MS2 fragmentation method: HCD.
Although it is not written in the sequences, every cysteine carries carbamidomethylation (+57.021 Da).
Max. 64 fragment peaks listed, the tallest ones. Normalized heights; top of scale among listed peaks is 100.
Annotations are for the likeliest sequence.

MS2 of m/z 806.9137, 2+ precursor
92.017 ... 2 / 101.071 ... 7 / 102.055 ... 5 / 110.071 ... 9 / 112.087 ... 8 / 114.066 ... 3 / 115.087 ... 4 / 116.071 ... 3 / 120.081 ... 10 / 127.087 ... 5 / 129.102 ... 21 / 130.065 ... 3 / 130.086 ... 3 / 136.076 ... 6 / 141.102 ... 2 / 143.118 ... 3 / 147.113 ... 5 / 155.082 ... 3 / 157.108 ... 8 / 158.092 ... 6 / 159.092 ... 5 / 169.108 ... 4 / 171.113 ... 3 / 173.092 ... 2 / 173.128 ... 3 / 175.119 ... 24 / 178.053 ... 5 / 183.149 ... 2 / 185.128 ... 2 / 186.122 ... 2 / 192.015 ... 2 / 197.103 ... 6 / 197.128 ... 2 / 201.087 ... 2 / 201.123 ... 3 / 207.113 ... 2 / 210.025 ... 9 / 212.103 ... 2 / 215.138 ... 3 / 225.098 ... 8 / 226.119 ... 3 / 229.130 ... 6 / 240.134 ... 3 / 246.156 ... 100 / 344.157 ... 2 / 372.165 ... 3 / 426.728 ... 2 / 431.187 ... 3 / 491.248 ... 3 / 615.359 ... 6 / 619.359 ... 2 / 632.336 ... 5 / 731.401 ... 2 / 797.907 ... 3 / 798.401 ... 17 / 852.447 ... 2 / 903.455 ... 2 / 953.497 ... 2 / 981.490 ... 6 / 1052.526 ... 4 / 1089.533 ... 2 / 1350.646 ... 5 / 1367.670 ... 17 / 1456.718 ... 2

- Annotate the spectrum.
  y1: 175.12
y2: 246.16
y6: 632.34
y9: 903.46
y10: 1089.53
y15: 1456.72
b9: 852.45
b9++: 426.73
b10: 981.49
b10++: 491.25
b11: 1052.53
b14: 1367.67
y1-H2O: 157.11
y1-NH3: 158.09
y2-NH3: 229.13
y3-NH3: 344.16
y4-NH3: 431.19
b2-NH3: 197.10
b14-NH3: 1350.65
a10: 953.50
precursor-H2O++: 797.91
precursor-NH3++: 798.40
int. GP-CO: 127.09
int. GP: 155.08
int. AE-CO: 173.09
int. IS-CO: 173.13
int. AI: 185.13
int. AE: 201.09
int. IS: 201.12
int. GPG: 212.10
E immonium: 102.06
R-NH3 immonium: 112.09
W immonium: 159.09

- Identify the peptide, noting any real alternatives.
  RGPGGVWAAEAISDAR [99%]

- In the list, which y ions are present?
  y1, y2, y6, y9, y10 and y15.

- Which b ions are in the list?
  b9, b10, b11 and b14.

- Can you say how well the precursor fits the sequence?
  Against the calculated m/z of 806.9132, the error is +0.7 ppm.